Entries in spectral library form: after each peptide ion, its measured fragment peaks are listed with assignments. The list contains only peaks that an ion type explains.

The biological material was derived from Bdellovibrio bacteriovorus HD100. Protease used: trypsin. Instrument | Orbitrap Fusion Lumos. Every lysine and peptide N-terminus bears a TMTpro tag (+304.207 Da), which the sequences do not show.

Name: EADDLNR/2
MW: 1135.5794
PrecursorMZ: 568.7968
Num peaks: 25
175.119 27 y1
272.135 18 y2-NH3
289.162 5 y2
302.099 4 int ADD
305.215 5 tag ion
384.236 3 y3-H2O
385.219 6 y3-NH3
402.246 100 y3
434.257 14 b1
499.262 3 y4-H2O
500.245 7 y4-NH3
505.295 6 b2
517.273 66 y4
559.790 2 p-H2O 2+
560.284 7 p-NH3 2+
615.272 4 y5-NH3
620.322 27 b3
632.299 4 y5
686.310 3 y6-NH3
703.337 30 y6
717.340 2 b4-H2O
735.348 78 b4
820.443 3 a5
848.433 12 b5
962.473 9 b6
Reliability: very high

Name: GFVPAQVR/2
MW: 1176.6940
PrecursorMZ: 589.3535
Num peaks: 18
175.119 36 y1
257.161 10 y2-NH3
274.188 7 y2
297.155 40 int PAQ
305.214 9 tag ion
362.237 12 b1
396.223 18 int VPAQ
481.312 9 a2
509.303 54 b2
553.308 52 y5-NH3
570.334 40 y5
580.378 15 a3
608.372 100 b3
669.405 7 y6
776.463 27 b5
816.472 11 y7
876.528 7 a6
904.519 22 b6
Reliability: very high

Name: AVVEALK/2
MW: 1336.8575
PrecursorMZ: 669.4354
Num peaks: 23
229.118 1 int VE
300.154 2 int VEA
305.214 26 tag ion
348.256 23 a1
376.251 100 b1
399.223 3 int VVEA
447.325 15 a2
451.319 82 y1
475.320 90 b2
546.394 8 a3
564.404 44 y2
574.388 63 b3
635.441 62 y3
660.431 6 p-H2O 2+
675.434 9 a4
703.430 85 b4
746.472 14 y4-H2O
764.483 53 y4
774.467 88 b5
859.554 7 a6
863.551 53 y5
887.551 53 b6
962.619 35 y6
Reliability: very high

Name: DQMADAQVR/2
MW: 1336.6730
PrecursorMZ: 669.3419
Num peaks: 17
257.160 6 y2-NH3
274.186 5 y2
305.214 11 tag ion
414.195 4 int DAQV
420.241 17 b1
473.282 100 y4
548.300 15 b2
660.340 7 p-H2O 2+
679.337 12 b3
750.374 7 b4
790.388 6 y7
865.403 31 b5
900.434 5 y8-H2O
901.408 7 y8-NH3
918.443 53 y8
936.443 15 b6
1064.500 7 b7
Reliability: very high

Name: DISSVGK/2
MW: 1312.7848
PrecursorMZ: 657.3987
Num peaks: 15
305.214 34 tag ion
420.241 96 b1
451.319 38 y1
508.340 100 y2
533.327 38 b2
607.411 19 y3
620.357 30 b3
694.440 30 y4
707.387 41 b4
778.464 18 a5
781.471 55 y5
788.444 13 b5-H2O
806.457 54 b5
863.482 29 b6
894.556 46 y6
Reliability: very high